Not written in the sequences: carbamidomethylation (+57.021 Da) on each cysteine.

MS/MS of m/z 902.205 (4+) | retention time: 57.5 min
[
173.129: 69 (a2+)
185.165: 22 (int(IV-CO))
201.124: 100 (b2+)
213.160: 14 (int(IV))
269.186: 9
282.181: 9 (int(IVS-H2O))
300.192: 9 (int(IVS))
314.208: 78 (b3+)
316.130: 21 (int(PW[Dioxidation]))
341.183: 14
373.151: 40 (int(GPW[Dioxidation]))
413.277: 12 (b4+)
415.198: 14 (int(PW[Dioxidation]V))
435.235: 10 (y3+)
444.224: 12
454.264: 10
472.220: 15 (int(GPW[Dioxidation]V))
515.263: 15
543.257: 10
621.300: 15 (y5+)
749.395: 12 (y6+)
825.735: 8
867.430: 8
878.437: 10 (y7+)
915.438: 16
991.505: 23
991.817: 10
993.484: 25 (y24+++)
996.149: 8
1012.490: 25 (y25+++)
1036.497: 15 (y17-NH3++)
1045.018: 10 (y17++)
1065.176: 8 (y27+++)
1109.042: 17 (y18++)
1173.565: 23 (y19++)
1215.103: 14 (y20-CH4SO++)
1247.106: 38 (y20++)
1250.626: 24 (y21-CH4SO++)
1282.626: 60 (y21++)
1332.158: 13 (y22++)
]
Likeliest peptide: SIIVSAGPW[Dioxidation]VAFEQSNFRGEM[Oxidation]FILEKGEYPR
Assignment confidence: 80%
Observed mass: 3604.791 Da

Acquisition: The origin of the sample is Homo sapiens. The sample: material: lens fiber cells; extract: urea-soluble fraction; lens region: inner nucleus. The sample was digested using trypsin. The peptide ions were fragmented by HCD; the mass spectrometer was Q Exactive.